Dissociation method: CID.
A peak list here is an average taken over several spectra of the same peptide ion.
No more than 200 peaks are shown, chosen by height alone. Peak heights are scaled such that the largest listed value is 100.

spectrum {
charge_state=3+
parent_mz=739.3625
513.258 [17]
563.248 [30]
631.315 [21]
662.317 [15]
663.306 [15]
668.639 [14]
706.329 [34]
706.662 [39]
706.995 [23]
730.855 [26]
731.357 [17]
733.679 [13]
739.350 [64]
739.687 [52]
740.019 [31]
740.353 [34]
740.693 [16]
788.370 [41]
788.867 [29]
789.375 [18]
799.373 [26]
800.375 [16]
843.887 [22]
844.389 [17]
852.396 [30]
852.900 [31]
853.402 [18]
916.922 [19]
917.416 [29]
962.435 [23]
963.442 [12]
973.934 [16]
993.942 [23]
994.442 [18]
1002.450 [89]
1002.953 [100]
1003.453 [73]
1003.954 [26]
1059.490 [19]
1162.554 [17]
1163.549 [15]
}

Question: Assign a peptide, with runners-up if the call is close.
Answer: VLGNEQDAQVSIYHVSWDR
Conf.: 0.99

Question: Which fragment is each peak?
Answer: 1002.953 (y17^2 M+1); 1002.450 (y17^2); 1003.453 (y17^2 M+2); 739.350 (parent^3); 739.687 (parent^3 M+1); 788.370 (y13^2); 706.662 (y18^3 M+1); 740.353 (parent^3 M+3); 706.329 (y18^3); 740.019 (parent^3 M+2); 852.900 (y14^2 M+1); 852.396 (y14^2); 563.248 (y4); 788.867 (y13^2 M+1); 917.416 (y15^2 M+1); 1003.954 (y17^2 M+3); 730.855 (y12^2); 799.373 (y6); 993.942 (y17-NH3^2); 706.995 (y18^3 M+2); 962.435 (y7); 843.887 (y14-NH3^2); 631.315 (y10^2); 916.922 (y15^2); 994.442 (y17-NH3^2 M+1); 789.375 (y13^2 M+2); 853.402 (y14^2 M+2); 844.389 (y14-NH3^2 M+1); 513.258 (b5); 731.357 (y12^2 M+1); 1162.554 (y9); 973.934 (y16^2); 800.375 (y6 M+1); 1163.549 (y9 M+1); 662.317 (y5); 668.639 (y17^3); 733.679 (parent-NH3^3); 963.442 (y7 M+1)